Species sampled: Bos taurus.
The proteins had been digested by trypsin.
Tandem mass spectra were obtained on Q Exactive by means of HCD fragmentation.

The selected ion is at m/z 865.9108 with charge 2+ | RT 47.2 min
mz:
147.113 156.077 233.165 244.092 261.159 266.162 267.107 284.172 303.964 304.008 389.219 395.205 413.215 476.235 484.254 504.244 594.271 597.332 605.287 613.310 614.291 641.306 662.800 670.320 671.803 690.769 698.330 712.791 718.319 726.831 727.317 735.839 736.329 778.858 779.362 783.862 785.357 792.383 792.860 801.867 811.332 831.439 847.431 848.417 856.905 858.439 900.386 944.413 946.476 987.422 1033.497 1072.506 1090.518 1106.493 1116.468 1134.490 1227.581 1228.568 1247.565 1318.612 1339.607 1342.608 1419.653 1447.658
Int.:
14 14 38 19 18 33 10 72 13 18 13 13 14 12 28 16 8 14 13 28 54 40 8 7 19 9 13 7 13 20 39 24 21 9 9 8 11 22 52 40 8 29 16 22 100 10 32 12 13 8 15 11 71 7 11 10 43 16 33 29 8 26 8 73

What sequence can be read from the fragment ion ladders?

Precursor neutral mass is 1729.807 Da (m/z 865.9108, charge state 2+).

y ions: C-terminus first, starting mass water plus a proton (19.018):
y1 147.113: +128.095 = K
y2 284.172: +137.059 = H
y3 413.215: +129.043 = E
y4 484.254: +71.039 = A
y5 597.332: +113.078 = L/I
y7 831.439: +234.107 = a gap that fits A + Y, or F + S, or H + P (order open)
y8 946.476: +115.037 = D
y9 1033.497: +87.021 = S
y10 1090.518: +57.021 = G
y11 1227.581: +137.063 = H
y12 1342.608: +115.027 = D
Intact peptide (MH+) less the final y ion: 388.21 = residues not identified by this step

The b-ion series, read from the N-terminus, with a start of 1.007 (one proton):
b2 261.159: +260.152 = a gap that fits F + L/I (order open)
b3 389.219: +128.060 = Q
b4 504.244: +115.025 = D
b5 641.306: +137.062 = H
b6 698.330: +57.024 = G
b7 785.357: +87.027 = S
b8 900.386: +115.029 = D
b9 987.422: +87.036 = S
b10 1134.490: +147.068 = F
b11 1247.565: +113.075 = L/I
b12 1318.612: +71.047 = A
b13 1447.658: +129.046 = E
Whole peptide (MH+, less water) minus the last b ion: 265.15 = a gap that fits H + K (order open)

These steps get as far as [260.152 Da]QDHGSDSFLAEHK, leaving the gaps open. L is written for L/I.

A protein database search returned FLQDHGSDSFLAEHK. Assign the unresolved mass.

FL accounts for the 260.152 gap (calc. 260.152).
Its calculated mass is 1729.806 Da, and the precursor gives 1729.807.

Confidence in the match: 99%
Matched peaks:
147.113: y1
284.172: y2
413.215: y3
484.254: y4
597.332: y5
831.439: y7
946.476: y8
1033.497: y9
1090.518: y10
1227.581: y11
614.291: y11^2+
1342.608: y12
671.803: y12^2+
735.839: y13^2+
792.383: y14^2+
261.159: b2
389.219: b3
504.244: b4
641.306: b5
698.330: b6
785.357: b7
900.386: b8
987.422: b9
1134.490: b10
1247.565: b11
1318.612: b12
1447.658: b13
792.860: b14^2+
266.162: y2-H2O
395.205: y3-H2O
1072.506: y10-H2O
605.287: y11-H2O^2+
662.800: y12-H2O^2+
726.831: y13-H2O^2+
727.317: y13-NH3^2+
1116.468: b10-H2O
783.862: b14-H2O^2+
233.165: a2
613.310: a5
1106.493: a10
1419.653: a13
856.905: precursor-H2O^2+
244.092: internal QD
267.107: internal EH